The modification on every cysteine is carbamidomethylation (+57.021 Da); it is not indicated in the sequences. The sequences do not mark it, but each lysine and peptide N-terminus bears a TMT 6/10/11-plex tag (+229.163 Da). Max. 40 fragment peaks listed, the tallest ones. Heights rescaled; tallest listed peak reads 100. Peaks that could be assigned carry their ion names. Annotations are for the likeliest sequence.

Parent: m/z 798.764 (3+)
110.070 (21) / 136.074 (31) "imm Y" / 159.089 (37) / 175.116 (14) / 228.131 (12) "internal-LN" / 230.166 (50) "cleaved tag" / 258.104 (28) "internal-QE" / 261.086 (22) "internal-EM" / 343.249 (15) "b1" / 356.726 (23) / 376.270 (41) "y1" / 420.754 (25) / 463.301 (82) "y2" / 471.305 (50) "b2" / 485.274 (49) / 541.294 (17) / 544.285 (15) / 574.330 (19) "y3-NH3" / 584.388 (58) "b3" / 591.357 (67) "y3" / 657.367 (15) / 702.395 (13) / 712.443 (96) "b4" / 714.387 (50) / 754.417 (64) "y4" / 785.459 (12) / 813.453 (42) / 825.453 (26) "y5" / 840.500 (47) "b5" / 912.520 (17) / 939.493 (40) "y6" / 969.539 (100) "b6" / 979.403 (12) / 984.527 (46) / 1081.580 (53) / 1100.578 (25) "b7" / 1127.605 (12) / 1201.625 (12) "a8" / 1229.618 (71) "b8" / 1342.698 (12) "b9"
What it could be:
  LQLQQEMELLNAYQSK (99%)
Formula: C100[13C]8H178N24[15N]2O32S; Share of listed intensity explained: 67%; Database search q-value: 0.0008; Organism: Mus musculus; Measured neutral mass: 2393.270 Da; Residues whose order the peaks leave open: none

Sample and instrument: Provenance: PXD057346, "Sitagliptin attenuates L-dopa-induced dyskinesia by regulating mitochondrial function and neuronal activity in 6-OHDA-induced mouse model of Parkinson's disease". The sample originates from Mus musculus. The study tests whether sitagliptin, an antidiabetic drug, reduces L-dopa-induced dyskinesia in a mouse model of Parkinson's disease made by unilateral 6-OHDA lesion. Lesioned mice received L-dopa with vehicle or with sitagliptin for 11 days, and striatal proteomes were compared by TMT 11-plex labelling with high-pH fractionation. Recorded for this sample: run type: fraction series; material: striatum; mixed conditions: vehicle + L-dopa and sitagliptin + L-dopa; fraction: fraction 09. Proteolytic enzyme: trypsin. The peptide ions were fragmented by HCD; the mass spectrometer was Orbitrap Exploris 240.